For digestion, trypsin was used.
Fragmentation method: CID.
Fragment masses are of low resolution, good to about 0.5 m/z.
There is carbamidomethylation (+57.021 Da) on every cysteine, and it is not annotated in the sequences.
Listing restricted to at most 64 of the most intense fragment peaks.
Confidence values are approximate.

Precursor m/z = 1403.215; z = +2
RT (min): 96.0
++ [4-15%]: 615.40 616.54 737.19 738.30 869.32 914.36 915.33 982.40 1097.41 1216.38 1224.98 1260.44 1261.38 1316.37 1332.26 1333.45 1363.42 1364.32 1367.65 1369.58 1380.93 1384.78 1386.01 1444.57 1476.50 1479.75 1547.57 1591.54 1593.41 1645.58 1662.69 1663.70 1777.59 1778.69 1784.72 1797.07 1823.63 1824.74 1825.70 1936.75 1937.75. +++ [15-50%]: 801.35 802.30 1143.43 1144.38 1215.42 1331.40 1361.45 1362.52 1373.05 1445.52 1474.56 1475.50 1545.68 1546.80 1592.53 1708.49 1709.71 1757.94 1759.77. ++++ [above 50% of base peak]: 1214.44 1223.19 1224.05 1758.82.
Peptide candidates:
* SSADPGLQILDYALFANDLPSEIVEK, probability 90%
Elemental formula: C126H197N29O43
Explained intensity: 65%
Bonds covered: 12 of 25
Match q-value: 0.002
Precursor neutral mass: 2804.415 Da
Termini: one end was not made by the enzyme
Order taken from the database: A3-D4, P5-I9, N17-D18, P20-K26
What each peak is:
y7+	801.35
y8+	914.36
y10+	1143.43
y11+	1214.44
y12+	1361.45
y13+	1474.56
y14+	1545.68
y15+	1708.49
y16+	1823.63
y17+	1936.75
y22++	1223.19
y24++	1316.37
b9+	869.32
b10+	982.40
b11+	1097.41
b12+	1260.44
b13+	1331.40
b14+	1444.57
b15+	1591.54
b16+	1662.69
b16-NH3+	1645.58
b17-H2O+	1758.82
y7+ 13C	802.30
y8+ 13C	915.33
y10+ 13C	1144.38
y11+ 13C	1215.42
b12+ 13C	1261.38
b13+ 13C	1332.26
y12+ 13C	1362.52
y13+ 13C	1475.50
y14+ 13C	1546.80
b17-H2O+ 13C	1759.77
y17+ 13C	1937.75